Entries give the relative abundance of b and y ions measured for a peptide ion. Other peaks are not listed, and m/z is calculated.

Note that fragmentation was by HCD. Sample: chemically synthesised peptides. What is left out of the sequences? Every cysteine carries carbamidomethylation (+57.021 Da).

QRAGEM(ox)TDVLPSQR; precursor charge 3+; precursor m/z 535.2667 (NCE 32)
m/z 175.12 (I 50) y(1)
m/z 244.13 (I 160) y(4)^2
m/z 285.17 (I 30) b(2)
m/z 300.68 (I 20) y(5)^2
m/z 303.18 (I 10) y(2)
m/z 345.16 (I 40) b(6)^2
m/z 390.21 (I 80) y(3)
m/z 395.68 (I 20) b(7)^2
m/z 413.23 (I 10) b(4)
m/z 453.19 (I 160) b(8)^2
m/z 487.26 (I 1000) y(4)
m/z 502.73 (I 30) b(9)^2
m/z 542.27 (I 100) b(5)
m/z 600.35 (I 290) y(5)
m/z 689.30 (I 50) b(6)
m/z 699.41 (I 170) y(6)
m/z 790.35 (I 20) b(7)
m/z 814.44 (I 70) y(7)
m/z 905.38 (I 220) b(8)
m/z 915.49 (I 40) y(8)
m/z 1004.45 (I 110) b(9)
m/z 1117.53 (I 20) b(10)

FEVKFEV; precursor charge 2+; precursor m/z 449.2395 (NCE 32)
m/z 118.09 (I 260) y(1)
m/z 247.13 (I 30) y(2)
m/z 277.12 (I 1000) b(2)
m/z 376.19 (I 150) b(3)
m/z 390.70 (I 20) b(6)^2
m/z 394.20 (I 170) y(3)
m/z 504.28 (I 430) b(4)
m/z 522.29 (I 490) y(4)
m/z 621.36 (I 470) y(5)
m/z 651.35 (I 110) b(5)
m/z 750.40 (I 180) y(6)
m/z 780.39 (I 90) b(6)

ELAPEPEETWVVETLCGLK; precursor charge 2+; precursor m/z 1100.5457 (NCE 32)
m/z 147.11 (I 120) y(1)
m/z 243.13 (I 380) b(2)
m/z 260.20 (I 60) y(2)
m/z 314.17 (I 230) b(3)
m/z 317.22 (I 160) y(3)
m/z 477.25 (I 390) y(4)
m/z 590.33 (I 180) y(5)
m/z 691.38 (I 420) y(6)
m/z 820.42 (I 660) y(7)
m/z 830.92 (I 850) y(14)^2
m/z 919.49 (I 950) y(8)
m/z 943.96 (I 280) y(16)^2
m/z 979.48 (I 110) y(17)^2
m/z 1018.56 (I 770) y(9)
m/z 1204.64 (I 570) y(10)
m/z 1305.69 (I 490) y(11)
m/z 1434.73 (I 390) y(12)
m/z 1563.77 (I 110) y(13)
m/z 1660.83 (I 1000) y(14)
m/z 1886.92 (I 200) y(16)

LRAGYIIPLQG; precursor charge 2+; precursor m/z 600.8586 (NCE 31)
m/z 204.10 (I 310) y(2)
m/z 317.18 (I 30) y(3)
m/z 337.70 (I 10) b(6)^2
m/z 394.24 (I 30) b(7)^2
m/z 414.23 (I 380) y(4)
m/z 442.77 (I 50) b(8)^2
m/z 527.32 (I 30) y(5)
m/z 561.31 (I 30) b(5)
m/z 674.40 (I 220) b(6)
m/z 787.48 (I 1000) b(7)
m/z 997.62 (I 250) b(9)

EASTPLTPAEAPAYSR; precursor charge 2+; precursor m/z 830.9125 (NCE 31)
m/z 175.12 (I 50) y(1)
m/z 201.09 (I 50) b(2)
m/z 262.15 (I 20) y(2)
m/z 288.12 (I 20) b(3)
m/z 425.21 (I 10) y(3)
m/z 481.24 (I 60) y(9)^2
m/z 531.76 (I 50) y(10)^2
m/z 593.30 (I 130) y(5)
m/z 599.30 (I 10) b(6)
m/z 636.83 (I 40) y(12)^2
m/z 664.34 (I 180) y(6)
m/z 687.36 (I 20) y(13)^2
m/z 793.38 (I 60) y(7)
m/z 864.42 (I 40) y(8)
m/z 961.47 (I 1000) y(9)
m/z 1062.52 (I 220) y(10)
m/z 1175.61 (I 60) y(11)
m/z 1272.66 (I 410) y(12)
m/z 1373.71 (I 10) y(13)

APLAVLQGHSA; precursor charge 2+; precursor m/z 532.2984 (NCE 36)
m/z 169.10 (I 930) b(2)
m/z 177.09 (I 80) y(2)
m/z 282.18 (I 1000) b(3)
m/z 314.15 (I 460) y(3)
m/z 353.22 (I 410) b(4)
m/z 371.17 (I 470) y(4)
m/z 452.29 (I 80) b(5)
m/z 487.77 (I 30) b(10)^2
m/z 496.78 (I 140) y(10)^2
m/z 499.23 (I 320) y(5)
m/z 612.31 (I 670) y(6)
m/z 711.38 (I 460) y(7)
m/z 782.42 (I 850) y(8)
m/z 895.50 (I 420) y(9)
m/z 992.55 (I 50) y(10)